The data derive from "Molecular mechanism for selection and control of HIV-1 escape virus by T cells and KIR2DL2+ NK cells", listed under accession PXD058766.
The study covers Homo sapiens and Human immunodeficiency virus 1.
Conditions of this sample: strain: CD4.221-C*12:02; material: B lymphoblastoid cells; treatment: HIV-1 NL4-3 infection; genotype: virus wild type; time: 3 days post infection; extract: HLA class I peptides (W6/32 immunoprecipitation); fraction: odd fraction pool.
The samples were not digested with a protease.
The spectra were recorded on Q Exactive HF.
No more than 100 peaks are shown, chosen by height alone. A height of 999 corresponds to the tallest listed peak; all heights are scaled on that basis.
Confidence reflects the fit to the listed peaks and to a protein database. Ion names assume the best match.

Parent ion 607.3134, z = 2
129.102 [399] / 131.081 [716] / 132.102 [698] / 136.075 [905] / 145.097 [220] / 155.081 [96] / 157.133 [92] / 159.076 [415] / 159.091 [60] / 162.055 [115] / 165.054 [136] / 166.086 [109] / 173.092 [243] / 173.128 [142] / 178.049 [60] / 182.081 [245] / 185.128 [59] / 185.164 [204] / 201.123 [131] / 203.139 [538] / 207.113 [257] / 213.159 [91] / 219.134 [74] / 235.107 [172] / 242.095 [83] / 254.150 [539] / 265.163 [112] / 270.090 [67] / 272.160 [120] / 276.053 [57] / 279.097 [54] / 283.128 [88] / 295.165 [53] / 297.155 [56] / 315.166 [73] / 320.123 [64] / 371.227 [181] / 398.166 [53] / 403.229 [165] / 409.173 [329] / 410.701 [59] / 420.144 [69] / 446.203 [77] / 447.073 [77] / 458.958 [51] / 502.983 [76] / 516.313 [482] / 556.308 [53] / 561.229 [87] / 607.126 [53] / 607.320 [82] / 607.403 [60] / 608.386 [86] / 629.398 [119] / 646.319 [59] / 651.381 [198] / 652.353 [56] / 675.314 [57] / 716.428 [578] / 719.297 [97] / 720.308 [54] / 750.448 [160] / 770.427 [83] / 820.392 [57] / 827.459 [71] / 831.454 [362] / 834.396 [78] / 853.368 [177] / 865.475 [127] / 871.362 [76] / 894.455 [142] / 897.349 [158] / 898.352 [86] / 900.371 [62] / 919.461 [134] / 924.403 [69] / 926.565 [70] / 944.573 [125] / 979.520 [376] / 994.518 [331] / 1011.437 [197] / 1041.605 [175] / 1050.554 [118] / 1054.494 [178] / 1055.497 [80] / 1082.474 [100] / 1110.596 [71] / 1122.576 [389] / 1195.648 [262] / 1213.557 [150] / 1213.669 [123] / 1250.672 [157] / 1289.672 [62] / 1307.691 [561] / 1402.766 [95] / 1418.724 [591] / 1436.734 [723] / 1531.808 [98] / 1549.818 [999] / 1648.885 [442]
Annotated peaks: 182.081 is y1 +Y, 295.165 is y2 +L, 651.381 is y5 +TRV, 750.448 is y6 +V, 865.475 is y7 +D, 979.520 is y8 +N, 1050.554 is y9 +A, 235.107 is b2 +YA, 820.392 is b7, 410.701 is b7++, 919.461 is b8 +V, 207.113 is a2, 136.075 is immonium Y
Potential peptides:
* YANDVTRVLY, near certain, 99%
Modifications: none | Formula: C55H84N14O17 | Monoisotopic mass: 1212.6139 Da | Precursor mass error: -1.4 ppm | Bond coverage: 8 of 9 | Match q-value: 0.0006 | Protein's organism: Homo sapiens | Precursor neutral mass: 1212.612 Da